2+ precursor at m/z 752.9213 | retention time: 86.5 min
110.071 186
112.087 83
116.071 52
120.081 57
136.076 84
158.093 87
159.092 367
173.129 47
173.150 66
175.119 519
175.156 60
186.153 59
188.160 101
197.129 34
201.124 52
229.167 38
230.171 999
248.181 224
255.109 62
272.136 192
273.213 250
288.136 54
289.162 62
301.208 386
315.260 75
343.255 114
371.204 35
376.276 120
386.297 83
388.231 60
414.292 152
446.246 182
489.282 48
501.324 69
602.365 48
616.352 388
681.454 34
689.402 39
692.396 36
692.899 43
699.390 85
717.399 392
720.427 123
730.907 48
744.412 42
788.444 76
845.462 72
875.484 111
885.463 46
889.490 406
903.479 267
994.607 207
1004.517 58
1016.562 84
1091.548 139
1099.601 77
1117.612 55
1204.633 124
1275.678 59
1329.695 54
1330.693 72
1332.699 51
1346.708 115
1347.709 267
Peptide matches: {"[TMT6plex]-AISDTWLTVNR": "almost certain"}
Modified residues: a TMT 6/10/11-plex tag on the N-terminus | Formula: C64[13C]4H110N17[15N]O20 | Calculated monoisotopic mass: 1503.8248 Da | Precursor mass error: +2.1 ppm | Matched intensity: 69% | Backbone bonds with an ion: 10 of 10 | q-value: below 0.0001 | Protein match: Islet cell autoantigen 1 (ICA1, Q05084) | Protein's organism: Homo sapiens | Precursor neutral mass: 1503.828 Da
Assignments:
ion	m/z
immonium R-NH3	112.087
y1-NH3	158.093
immonium W	159.092
int(IS-CO)	173.129
y1	175.119
int(IS)	201.124
whole tag	230.171
y2-NH3	272.136
a1	273.213
int(TW)	288.136
y2	289.162
b1	301.208
y3-NH3	371.204
a2	386.297
y3	388.231
b2	414.292
y4	489.282
b3	501.324
y5	602.365
b4	616.352
a5	689.402
b5-H2O	699.390
b5	717.399
precursor-NH3²⁺	744.412
y6	788.444
a6	875.484
b6-H2O	885.463
y7	889.490
b6	903.479
y8	1004.517
b7	1016.562
y9	1091.548
b8-H2O	1099.601
b8	1117.612
y10	1204.633

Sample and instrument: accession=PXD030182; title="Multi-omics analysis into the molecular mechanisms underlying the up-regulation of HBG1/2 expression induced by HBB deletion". The sample originates from Homo sapiens. Conditions of this sample: strain: HUDEP2; material: cells; mixed conditions: wild type and HBB knockout. The peptides come from proteins digested with trypsin. Recorded with HCD fragmentation (instrument: LTQ Orbitrap).